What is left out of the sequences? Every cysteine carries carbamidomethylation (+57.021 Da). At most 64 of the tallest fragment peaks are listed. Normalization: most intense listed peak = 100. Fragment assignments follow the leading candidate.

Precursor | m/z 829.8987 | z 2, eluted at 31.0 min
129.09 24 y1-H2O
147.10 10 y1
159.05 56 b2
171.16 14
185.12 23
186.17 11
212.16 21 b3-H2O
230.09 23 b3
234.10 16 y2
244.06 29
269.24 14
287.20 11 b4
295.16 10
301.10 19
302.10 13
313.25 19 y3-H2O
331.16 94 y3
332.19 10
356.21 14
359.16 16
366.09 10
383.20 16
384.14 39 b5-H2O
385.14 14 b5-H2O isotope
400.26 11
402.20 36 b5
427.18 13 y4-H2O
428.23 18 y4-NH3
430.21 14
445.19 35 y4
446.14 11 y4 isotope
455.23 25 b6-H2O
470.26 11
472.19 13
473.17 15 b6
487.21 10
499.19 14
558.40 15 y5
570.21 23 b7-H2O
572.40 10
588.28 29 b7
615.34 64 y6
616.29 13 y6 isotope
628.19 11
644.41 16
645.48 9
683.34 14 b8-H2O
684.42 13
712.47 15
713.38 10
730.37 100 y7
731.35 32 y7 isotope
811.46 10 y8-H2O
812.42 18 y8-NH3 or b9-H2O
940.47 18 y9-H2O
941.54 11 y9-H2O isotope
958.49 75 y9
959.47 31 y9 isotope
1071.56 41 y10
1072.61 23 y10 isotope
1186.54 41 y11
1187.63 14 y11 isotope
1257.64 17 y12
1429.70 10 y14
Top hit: TGAGDAN[+0.9840]IEVN[+0.9840]GLNPSK - secure, 98%
PTMs: deamidation on N7 and deamidation on N11; Molecular formula: C68H111N19O29; Monoisotopic mass: 1657.7795 Da; Precursor mass error: +2.0 ppm; Backbone bonds with an ion: 14 of 16; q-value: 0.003; Neutral mass: 1657.783 Da

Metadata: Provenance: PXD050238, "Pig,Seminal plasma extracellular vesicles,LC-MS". Sampled organism(s): Sus scrofa domesticus. Sample conditions: strain: Yorkshire; material: seminal plasma extracellular vesicles; extract: ultracentrifugation-isolated vesicles, urea lysis, FASP trypsin digest. Protease: trypsin. Instrument and fragmentation method: Orbitrap Fusion, HCD. Fragment masses are of low resolution, good to about 0.5 m/z.